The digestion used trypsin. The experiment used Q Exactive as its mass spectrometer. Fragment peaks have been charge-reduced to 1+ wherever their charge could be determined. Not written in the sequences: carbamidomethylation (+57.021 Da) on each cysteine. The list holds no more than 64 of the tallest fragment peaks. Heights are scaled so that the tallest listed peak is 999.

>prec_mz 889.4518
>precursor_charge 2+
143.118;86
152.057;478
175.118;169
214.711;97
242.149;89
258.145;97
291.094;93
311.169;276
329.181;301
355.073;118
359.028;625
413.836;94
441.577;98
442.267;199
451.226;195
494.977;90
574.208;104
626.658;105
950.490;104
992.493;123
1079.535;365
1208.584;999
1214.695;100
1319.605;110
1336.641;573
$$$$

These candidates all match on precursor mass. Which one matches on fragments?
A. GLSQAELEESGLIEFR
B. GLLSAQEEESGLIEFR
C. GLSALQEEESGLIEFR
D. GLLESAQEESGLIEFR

C = GLSALQEEESGLIEFR. Matching b and y ions: 5 for A, 7 for B, 9 for C and 4 for D.

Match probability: 99%
Annotated peaks:
a(2)+: 143.118
y(1)+: 175.118
internal LQ: 242.149
b(3)+: 258.145
b(4)-H2O+: 311.169
b(4)+: 329.181
b(5)+: 442.267
y(3)+: 451.226
y(8)+: 950.490
y(9)+: 1079.535
y(10)+: 1208.584
y(11)-NH3+: 1319.605
y(11)+: 1336.641